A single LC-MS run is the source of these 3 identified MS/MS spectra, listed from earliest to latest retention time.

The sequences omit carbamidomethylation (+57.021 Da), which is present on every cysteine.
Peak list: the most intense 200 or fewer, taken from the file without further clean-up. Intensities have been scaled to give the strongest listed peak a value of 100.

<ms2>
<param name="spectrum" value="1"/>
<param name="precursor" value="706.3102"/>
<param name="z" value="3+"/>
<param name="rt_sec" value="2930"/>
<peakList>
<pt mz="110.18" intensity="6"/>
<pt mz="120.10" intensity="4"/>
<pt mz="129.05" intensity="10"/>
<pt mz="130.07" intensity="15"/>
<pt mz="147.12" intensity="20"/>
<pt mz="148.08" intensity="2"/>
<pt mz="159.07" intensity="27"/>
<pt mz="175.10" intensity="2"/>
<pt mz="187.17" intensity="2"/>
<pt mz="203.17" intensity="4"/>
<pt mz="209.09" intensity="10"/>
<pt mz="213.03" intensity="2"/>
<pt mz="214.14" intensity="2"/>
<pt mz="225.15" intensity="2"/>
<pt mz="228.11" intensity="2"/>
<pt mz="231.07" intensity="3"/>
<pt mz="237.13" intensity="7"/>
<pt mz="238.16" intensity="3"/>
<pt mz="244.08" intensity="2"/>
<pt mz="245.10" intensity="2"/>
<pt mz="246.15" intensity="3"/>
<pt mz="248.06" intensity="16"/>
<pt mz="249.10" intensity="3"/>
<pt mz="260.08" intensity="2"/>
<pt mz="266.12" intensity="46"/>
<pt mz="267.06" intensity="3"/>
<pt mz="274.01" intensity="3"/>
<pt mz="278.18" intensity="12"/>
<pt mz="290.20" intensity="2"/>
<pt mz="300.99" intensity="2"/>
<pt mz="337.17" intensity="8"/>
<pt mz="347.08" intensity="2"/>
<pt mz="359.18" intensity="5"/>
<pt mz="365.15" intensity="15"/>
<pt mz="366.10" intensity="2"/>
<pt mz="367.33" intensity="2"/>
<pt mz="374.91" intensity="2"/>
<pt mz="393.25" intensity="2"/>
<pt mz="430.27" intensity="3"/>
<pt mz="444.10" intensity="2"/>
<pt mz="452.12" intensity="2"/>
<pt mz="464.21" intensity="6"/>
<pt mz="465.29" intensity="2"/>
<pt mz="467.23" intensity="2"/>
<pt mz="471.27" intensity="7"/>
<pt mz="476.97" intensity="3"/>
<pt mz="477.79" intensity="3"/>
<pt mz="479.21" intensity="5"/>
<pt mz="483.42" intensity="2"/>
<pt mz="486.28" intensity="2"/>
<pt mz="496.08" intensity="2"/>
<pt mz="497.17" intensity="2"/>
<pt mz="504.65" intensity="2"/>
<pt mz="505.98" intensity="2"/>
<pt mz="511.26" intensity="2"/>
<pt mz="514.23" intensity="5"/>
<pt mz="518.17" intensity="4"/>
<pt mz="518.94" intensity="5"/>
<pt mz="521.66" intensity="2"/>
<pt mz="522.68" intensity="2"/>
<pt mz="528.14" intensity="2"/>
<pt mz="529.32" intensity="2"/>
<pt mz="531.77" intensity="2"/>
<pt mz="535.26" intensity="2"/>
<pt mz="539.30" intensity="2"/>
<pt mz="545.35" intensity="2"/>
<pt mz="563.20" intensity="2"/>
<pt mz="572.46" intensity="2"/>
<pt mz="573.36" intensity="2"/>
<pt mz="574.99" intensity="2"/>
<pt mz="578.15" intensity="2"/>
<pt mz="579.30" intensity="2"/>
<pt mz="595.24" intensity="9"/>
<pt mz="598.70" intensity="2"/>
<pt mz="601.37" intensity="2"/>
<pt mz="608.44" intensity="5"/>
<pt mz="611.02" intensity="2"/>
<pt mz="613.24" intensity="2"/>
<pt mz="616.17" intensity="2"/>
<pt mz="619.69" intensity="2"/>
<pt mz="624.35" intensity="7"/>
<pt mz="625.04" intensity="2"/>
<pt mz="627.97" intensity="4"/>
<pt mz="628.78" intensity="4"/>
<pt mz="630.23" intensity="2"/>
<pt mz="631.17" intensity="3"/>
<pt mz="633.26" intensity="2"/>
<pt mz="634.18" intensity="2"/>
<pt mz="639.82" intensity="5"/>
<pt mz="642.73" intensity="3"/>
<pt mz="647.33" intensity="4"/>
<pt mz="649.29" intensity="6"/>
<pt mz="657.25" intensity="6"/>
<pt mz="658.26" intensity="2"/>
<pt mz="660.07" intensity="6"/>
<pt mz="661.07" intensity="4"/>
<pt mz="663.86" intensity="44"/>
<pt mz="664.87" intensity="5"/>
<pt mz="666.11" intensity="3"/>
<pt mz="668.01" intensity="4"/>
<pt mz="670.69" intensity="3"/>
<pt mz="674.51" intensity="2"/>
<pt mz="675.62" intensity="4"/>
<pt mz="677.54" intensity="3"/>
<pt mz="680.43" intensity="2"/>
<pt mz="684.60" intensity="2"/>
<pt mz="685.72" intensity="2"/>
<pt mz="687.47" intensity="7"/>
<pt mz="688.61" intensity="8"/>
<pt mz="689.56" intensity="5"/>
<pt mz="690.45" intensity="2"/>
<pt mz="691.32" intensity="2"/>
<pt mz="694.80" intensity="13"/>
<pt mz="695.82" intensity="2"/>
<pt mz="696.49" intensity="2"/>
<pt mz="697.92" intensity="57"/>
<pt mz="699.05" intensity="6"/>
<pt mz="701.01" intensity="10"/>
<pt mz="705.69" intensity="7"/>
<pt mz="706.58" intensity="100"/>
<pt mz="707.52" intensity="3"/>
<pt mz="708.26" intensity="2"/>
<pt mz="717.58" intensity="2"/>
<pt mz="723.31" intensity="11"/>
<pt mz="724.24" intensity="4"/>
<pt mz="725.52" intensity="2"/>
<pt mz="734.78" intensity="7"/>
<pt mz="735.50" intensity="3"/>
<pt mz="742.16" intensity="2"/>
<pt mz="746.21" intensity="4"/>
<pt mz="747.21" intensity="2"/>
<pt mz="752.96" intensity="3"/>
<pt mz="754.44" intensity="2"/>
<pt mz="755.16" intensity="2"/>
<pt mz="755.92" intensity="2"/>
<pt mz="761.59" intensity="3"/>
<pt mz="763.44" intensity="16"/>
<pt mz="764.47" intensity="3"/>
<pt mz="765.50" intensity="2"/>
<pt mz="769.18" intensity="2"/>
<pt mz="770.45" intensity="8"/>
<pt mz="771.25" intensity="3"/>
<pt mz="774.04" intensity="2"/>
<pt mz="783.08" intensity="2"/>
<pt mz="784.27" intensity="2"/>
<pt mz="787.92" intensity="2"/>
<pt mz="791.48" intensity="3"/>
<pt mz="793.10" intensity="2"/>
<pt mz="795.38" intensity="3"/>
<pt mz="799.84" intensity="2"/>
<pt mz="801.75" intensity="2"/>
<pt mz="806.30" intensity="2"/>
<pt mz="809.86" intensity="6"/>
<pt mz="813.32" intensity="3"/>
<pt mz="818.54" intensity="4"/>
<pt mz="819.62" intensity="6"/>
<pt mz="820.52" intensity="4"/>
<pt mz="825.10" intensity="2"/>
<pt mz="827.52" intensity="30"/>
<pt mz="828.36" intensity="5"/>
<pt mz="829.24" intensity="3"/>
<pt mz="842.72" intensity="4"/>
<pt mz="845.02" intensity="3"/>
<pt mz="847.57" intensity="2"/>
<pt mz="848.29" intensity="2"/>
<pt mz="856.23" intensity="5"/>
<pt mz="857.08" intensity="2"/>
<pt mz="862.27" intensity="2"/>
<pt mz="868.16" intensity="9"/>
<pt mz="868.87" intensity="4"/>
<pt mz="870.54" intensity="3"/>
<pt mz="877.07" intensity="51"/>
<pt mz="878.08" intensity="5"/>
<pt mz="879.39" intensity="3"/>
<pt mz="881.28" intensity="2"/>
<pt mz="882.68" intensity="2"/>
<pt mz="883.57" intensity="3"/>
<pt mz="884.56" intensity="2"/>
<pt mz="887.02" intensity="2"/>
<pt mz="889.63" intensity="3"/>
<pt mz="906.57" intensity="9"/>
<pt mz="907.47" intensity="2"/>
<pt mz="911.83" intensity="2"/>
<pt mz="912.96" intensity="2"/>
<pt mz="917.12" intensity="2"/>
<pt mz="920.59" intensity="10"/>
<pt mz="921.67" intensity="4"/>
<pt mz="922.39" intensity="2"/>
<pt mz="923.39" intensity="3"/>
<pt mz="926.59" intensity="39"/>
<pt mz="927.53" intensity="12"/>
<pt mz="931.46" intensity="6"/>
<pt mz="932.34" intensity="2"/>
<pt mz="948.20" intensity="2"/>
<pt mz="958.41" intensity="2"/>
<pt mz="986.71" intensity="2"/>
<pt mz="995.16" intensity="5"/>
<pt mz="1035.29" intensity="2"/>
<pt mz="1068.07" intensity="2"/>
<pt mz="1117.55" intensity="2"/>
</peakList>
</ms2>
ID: GAHVNEDFPDRDDANWMK, 99%
Measured neutral mass: 2115.909 Da; Order not shown by the fragments: E6-D7, P9-R11
Peaks accounted for: y1 147.12; y2 278.18; y3 464.21; y5 649.29; y7 879.39; y10++ 624.35; y11++ 697.92; y14++ 877.07; y15++ 926.59; y16++ 995.16; y16+++ 663.86; y17+++ 687.47; b2 129.05; b3 266.12; b4 365.15; b5 479.21; b7 723.31; b13++ 734.78; b14++ 770.45; b14+++ 514.23; b15++ 827.52; b16++ 920.59; y1-NH3 130.07; b3-H2O 248.06; a4 337.17; Imm-H 110.18; Imm-F 120.10; Imm-W 159.07; b4 iso1 366.10; y3 iso1 465.29; b7 iso1 724.24

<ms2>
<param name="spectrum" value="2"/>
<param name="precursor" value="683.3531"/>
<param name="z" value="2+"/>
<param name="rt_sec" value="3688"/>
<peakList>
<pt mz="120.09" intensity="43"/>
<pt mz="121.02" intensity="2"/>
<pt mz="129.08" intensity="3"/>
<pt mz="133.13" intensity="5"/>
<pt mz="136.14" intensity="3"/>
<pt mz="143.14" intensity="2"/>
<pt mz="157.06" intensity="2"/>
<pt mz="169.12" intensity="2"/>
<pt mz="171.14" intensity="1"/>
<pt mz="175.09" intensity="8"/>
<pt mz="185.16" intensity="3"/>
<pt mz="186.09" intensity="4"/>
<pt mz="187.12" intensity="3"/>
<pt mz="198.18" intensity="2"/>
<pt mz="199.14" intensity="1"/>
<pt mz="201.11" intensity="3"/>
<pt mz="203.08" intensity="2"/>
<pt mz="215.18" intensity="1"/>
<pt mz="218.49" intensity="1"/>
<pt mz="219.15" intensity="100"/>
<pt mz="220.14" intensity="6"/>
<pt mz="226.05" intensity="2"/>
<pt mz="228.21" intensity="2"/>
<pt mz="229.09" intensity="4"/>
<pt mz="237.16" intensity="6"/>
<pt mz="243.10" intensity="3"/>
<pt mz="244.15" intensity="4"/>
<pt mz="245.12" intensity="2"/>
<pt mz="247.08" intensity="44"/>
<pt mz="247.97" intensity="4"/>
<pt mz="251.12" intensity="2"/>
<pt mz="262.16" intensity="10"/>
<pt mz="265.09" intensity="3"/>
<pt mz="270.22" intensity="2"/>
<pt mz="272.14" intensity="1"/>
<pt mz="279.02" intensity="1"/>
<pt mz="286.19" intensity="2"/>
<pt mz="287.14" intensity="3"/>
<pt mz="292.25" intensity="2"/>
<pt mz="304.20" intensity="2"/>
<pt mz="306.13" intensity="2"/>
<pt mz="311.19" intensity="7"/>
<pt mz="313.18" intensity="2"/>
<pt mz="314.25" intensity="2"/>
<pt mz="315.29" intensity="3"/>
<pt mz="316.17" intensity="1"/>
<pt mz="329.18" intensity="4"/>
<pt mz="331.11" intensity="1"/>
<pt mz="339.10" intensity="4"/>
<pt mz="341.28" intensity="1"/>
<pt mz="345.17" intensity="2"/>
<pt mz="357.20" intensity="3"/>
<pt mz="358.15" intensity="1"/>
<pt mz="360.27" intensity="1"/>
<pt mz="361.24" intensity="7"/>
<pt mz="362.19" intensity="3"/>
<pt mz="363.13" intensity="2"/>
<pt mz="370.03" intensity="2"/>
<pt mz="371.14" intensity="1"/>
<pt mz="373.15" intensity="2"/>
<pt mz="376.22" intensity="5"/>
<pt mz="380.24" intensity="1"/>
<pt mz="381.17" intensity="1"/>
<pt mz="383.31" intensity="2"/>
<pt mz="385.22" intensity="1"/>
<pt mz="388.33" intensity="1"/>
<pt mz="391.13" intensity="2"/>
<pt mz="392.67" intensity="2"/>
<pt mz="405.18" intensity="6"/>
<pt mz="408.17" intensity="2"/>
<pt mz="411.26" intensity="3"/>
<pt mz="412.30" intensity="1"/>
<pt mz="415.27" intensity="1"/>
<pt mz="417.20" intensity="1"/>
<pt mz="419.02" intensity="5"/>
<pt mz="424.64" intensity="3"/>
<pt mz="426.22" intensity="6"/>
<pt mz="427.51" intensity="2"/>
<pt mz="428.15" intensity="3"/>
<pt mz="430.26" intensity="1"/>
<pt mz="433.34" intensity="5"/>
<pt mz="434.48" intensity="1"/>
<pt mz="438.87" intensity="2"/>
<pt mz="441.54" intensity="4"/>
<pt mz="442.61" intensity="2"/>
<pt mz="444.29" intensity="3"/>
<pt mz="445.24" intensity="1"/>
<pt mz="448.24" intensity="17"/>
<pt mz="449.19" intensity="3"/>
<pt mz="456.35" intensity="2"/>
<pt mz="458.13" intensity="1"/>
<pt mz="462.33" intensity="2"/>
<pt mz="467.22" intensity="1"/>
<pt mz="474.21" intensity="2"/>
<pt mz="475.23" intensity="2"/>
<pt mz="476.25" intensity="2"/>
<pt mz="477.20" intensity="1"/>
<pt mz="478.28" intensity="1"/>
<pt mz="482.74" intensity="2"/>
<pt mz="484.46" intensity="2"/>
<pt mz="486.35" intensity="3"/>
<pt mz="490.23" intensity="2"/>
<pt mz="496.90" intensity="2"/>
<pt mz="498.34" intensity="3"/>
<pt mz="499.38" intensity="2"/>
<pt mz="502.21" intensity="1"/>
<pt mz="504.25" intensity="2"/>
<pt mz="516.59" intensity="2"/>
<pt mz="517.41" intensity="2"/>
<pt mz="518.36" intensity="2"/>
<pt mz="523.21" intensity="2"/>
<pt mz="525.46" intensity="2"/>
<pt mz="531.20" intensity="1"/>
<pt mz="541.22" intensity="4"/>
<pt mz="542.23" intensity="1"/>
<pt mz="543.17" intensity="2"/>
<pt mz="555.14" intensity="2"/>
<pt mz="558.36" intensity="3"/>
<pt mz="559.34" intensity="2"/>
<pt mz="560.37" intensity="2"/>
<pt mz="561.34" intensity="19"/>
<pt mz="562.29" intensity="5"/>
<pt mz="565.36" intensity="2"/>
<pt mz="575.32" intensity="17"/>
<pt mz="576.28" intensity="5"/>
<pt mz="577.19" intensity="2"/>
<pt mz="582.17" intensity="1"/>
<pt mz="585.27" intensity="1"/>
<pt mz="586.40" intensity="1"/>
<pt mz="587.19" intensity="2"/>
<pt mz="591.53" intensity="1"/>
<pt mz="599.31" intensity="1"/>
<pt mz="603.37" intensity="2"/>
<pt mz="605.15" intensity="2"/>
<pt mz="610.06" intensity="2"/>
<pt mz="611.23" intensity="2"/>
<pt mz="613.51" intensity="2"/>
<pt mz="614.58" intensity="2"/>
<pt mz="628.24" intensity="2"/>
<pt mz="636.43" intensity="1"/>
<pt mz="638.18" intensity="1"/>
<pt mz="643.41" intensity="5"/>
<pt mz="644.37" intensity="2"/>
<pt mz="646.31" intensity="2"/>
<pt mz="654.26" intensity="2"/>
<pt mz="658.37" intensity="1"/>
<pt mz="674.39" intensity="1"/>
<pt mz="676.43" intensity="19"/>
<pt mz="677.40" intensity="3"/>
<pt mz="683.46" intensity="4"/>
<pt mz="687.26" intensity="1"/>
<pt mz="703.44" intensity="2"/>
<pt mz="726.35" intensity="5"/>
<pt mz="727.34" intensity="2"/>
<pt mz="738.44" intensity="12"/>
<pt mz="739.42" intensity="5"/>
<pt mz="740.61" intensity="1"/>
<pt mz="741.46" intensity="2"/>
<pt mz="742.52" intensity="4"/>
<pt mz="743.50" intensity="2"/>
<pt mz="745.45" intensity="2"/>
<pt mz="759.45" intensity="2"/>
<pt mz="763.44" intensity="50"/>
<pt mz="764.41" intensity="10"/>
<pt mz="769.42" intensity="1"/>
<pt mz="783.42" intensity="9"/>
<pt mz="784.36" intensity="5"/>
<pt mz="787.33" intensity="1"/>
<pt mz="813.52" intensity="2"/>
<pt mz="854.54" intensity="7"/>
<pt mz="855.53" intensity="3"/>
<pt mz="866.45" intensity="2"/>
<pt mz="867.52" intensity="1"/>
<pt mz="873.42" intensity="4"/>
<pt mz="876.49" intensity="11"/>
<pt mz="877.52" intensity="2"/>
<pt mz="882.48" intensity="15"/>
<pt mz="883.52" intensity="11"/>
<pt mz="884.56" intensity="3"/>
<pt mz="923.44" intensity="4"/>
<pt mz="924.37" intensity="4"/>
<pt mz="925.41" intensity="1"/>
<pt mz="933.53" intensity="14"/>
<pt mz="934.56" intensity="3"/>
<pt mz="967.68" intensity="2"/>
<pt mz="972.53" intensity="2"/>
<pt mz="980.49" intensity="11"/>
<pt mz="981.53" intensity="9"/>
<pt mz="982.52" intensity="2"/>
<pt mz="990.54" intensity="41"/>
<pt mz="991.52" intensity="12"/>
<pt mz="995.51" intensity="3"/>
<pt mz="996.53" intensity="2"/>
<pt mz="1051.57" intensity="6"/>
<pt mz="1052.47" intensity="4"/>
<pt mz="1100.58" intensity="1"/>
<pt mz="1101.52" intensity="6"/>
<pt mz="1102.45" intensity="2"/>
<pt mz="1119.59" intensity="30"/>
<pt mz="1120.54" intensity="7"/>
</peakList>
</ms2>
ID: FVEGGLSDLSVSR, 99%
Source protein: Methionine--tRNA ligase (metG, A0A7Y7QU84); Measured neutral mass: 1364.692 Da; Order not shown by the fragments: F1-V2
Peaks accounted for: y1 175.09; y2 262.16; y3 361.24; y4 448.24; y5 561.34; y6 676.43; y7 763.44; y8 876.49; y9 933.53; y10 990.54; y11 1119.59; b2 247.08; b3 376.22; y2-H2O 244.15; y10-H2O 972.53; y11-H2O 1101.52; b2-H2O 229.09; a2 219.15; a4 405.18; a5 462.33; a6 575.32; y4 iso1 449.19; y5 iso1 562.29; y6 iso1 677.40; y7 iso1 764.41; y8 iso1 877.52; y9 iso1 934.56; y10 iso1 991.52; y11 iso1 1120.54

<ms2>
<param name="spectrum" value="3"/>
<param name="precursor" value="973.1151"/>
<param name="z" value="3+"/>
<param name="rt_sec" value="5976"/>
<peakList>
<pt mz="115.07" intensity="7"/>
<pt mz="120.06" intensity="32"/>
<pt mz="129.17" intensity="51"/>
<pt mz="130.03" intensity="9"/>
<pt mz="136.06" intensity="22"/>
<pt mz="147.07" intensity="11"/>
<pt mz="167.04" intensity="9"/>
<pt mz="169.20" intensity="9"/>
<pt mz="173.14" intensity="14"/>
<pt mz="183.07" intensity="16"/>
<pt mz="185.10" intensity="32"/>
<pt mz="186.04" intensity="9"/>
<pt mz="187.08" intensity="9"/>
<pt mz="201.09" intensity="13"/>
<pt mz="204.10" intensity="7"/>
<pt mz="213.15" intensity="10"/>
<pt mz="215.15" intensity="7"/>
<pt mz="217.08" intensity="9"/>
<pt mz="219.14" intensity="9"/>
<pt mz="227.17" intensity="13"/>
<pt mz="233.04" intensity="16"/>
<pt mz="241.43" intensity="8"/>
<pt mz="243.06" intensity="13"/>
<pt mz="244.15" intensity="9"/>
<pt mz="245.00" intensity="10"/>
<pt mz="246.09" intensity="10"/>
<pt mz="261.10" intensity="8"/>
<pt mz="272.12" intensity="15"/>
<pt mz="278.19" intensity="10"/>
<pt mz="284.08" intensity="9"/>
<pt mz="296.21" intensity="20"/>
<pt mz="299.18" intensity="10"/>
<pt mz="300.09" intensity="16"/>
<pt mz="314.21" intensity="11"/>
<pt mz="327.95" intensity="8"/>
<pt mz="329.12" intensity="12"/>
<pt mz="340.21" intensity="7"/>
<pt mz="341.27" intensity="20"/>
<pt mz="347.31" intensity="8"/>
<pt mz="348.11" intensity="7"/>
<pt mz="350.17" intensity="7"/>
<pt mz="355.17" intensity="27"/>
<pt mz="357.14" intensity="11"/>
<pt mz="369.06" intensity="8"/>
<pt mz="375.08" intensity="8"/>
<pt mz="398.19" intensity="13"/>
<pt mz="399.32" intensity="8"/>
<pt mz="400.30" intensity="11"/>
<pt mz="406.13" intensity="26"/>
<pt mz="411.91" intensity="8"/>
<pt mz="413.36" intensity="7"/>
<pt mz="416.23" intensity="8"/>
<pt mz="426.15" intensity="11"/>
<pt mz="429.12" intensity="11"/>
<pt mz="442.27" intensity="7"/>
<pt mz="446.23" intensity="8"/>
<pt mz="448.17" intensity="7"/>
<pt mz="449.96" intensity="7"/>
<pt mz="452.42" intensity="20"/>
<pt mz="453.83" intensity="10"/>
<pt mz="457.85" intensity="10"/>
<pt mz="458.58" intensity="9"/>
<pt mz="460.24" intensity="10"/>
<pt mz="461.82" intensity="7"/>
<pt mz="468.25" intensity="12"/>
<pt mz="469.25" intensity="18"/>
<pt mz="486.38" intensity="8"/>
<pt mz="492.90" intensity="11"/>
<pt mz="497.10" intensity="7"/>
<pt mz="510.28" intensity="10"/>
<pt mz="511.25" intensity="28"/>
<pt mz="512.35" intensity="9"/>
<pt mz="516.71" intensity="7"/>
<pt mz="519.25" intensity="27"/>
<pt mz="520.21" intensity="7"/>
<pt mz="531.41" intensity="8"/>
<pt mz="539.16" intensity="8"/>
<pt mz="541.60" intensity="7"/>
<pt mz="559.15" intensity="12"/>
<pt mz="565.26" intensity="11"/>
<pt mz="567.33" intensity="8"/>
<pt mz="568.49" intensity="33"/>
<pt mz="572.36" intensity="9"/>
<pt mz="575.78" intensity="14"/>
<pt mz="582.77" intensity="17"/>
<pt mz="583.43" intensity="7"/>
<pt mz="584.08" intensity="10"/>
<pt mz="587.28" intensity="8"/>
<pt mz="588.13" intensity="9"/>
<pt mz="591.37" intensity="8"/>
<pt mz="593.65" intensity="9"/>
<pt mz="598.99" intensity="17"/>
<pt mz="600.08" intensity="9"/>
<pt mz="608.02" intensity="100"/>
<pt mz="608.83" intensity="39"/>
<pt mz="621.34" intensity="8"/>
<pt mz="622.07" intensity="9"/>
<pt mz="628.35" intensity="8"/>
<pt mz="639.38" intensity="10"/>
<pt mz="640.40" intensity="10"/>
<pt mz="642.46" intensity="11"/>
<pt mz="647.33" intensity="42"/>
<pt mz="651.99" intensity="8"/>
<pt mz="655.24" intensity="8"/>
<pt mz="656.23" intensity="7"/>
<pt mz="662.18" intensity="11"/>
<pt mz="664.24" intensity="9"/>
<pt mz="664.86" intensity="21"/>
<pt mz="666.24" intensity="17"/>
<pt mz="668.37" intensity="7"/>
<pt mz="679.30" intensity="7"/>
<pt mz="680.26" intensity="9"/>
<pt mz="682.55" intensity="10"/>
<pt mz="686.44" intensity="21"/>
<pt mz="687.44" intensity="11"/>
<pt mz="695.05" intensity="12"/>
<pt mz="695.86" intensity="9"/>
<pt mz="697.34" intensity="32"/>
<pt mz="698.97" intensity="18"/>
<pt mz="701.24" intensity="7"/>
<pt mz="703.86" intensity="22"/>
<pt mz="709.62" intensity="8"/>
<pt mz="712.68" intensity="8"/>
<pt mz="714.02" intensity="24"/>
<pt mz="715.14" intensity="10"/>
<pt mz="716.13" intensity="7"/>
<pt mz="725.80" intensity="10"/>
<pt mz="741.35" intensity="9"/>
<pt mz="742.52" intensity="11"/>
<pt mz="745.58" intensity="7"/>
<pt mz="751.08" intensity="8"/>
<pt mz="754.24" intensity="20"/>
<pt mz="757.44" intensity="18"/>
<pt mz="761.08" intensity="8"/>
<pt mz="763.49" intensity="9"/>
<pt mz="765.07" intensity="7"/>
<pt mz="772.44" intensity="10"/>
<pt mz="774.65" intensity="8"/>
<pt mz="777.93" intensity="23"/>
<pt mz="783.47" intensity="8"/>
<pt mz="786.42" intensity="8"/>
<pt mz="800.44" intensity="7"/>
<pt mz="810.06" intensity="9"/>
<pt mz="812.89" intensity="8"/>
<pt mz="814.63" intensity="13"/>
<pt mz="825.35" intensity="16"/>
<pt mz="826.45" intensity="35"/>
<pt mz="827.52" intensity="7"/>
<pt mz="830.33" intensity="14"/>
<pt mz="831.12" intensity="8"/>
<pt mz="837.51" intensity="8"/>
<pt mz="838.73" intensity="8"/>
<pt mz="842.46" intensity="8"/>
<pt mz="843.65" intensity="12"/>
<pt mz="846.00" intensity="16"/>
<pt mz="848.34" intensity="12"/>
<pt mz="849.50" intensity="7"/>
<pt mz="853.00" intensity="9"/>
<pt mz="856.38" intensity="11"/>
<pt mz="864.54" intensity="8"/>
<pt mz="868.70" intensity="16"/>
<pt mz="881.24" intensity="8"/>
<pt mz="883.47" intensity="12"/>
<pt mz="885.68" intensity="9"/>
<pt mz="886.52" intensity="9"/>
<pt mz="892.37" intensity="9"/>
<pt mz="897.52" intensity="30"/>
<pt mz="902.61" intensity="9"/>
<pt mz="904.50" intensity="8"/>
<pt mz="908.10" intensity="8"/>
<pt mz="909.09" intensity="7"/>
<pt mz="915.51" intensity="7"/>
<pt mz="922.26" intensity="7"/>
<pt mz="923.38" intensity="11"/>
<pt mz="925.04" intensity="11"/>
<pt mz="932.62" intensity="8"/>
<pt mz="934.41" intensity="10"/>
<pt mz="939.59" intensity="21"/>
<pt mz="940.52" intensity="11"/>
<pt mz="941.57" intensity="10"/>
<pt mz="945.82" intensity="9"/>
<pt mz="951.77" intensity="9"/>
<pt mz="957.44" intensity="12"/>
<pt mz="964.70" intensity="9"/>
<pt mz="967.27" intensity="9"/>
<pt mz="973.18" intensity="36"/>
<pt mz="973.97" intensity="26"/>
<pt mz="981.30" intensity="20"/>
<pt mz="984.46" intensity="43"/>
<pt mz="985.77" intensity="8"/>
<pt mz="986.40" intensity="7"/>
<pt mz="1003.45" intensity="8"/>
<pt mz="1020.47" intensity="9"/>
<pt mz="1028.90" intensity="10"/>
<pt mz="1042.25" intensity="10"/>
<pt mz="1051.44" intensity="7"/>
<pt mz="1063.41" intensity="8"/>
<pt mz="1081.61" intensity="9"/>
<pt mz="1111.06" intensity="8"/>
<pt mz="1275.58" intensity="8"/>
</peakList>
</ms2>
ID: EMGGPGGEGANPEKLFAAGYSACFLGAMK, 90%
Measured neutral mass: 2916.323 Da; Order not shown by the fragments: E1-M2, P5-N11, E13-F16, A18-Y20, G26-A27
Peaks accounted for: y1 147.07; y2 278.19; y4 406.13; y5 519.25; y6 666.24; y7 826.45; y8 897.52; y9 984.46; y12 1275.58; y17++ 932.62; b2 261.10; b4 375.08; b11 957.44; b16++ 786.42; y1-H2O 129.17; b8-H2O 697.34; b14-H2O++ 647.33; a2 233.04; Imm-F 120.06; Imm-Y 136.06; y5 iso1 520.21; y7 iso1 827.52

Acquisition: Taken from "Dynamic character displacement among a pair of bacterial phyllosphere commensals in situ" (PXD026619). Organisms in this study: Rhizobium sp. Leaf68 and Sphingomonas sp. Leaf257. The digesting enzyme was trypsin. Spectra from Orbitrap Fusion, fragmentation method HCD. The fragment scans are low resolution (about ±0.5 m/z).